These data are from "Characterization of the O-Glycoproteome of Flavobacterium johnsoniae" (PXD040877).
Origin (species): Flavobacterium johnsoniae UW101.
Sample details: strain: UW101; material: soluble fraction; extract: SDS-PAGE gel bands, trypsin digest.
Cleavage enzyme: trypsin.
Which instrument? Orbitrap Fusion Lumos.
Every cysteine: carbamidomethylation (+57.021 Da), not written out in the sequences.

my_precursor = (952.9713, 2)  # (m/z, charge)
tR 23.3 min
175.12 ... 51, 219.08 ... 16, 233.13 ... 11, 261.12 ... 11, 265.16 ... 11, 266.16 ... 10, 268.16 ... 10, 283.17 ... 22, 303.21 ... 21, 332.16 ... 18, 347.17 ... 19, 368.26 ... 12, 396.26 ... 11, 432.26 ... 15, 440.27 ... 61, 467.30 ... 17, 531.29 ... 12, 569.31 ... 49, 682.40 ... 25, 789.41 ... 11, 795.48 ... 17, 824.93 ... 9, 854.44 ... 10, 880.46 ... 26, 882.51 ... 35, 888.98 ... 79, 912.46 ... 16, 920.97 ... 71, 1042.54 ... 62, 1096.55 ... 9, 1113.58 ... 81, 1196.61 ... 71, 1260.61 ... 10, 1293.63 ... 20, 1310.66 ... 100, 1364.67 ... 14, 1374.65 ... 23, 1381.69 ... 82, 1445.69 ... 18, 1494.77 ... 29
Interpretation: KAM[Oxidation]LANM[Oxidation]ACSLIEHKR (high, 99%)
PTMs: oxidation on M3 and oxidation on M7
Elemental formula: C78H137N25O24S3
Calculated mass: 1903.9430 Da
Precursor mass error: -7.9 ppm
Cleavages seen: 13 of 15
Protein match: Large ribosomal subunit protein bL17 (rplQ, A5FN14)
Protein positions: 18-33
Precursor neutral mass: 1903.928 Da
Labelled peaks:
175.12 ... 51 y1+, 219.08 ... 16 internal AM[Oxidation], 233.13 ... 11 internal M[Oxidation]L-CO, 261.12 ... 11 internal M[Oxidation]L, 265.16 ... 11 none, 266.16 ... 10 internal HK, 268.16 ... 10 none, 283.17 ... 22 b3-CH4SO+, 303.21 ... 21 y2+, 332.16 ... 18 internal AM[Oxidation]L, 347.17 ... 19 b3+, 368.26 ... 12 none, 396.26 ... 11 b4-CH4SO+, 432.26 ... 15 none, 440.27 ... 61 y3+, 467.30 ... 17 b5-CH4SO+, 531.29 ... 12 b5+, 569.31 ... 49 y4+, 682.40 ... 25 y5+, 789.41 ... 11 none, 795.48 ... 17 y6+, 824.93 ... 9 none, 854.44 ... 10 none, 880.46 ... 26 none, 882.51 ... 35 y7+, 888.98 ... 79 none, 912.46 ... 16 none, 920.97 ... 71 precursor-CH4SO++, 1042.54 ... 62 y8+, 1096.55 ... 9 y9-NH3+, 1113.58 ... 81 y9+, 1196.61 ... 71 y10-CH4SO+, 1260.61 ... 10 y10+, 1293.63 ... 20 none, 1310.66 ... 100 y11-CH4SO+, 1364.67 ... 14 none, 1374.65 ... 23 y11+, 1381.69 ... 82 y12-CH4SO+, 1445.69 ... 18 y12+, 1494.77 ... 29 y13-CH4SO+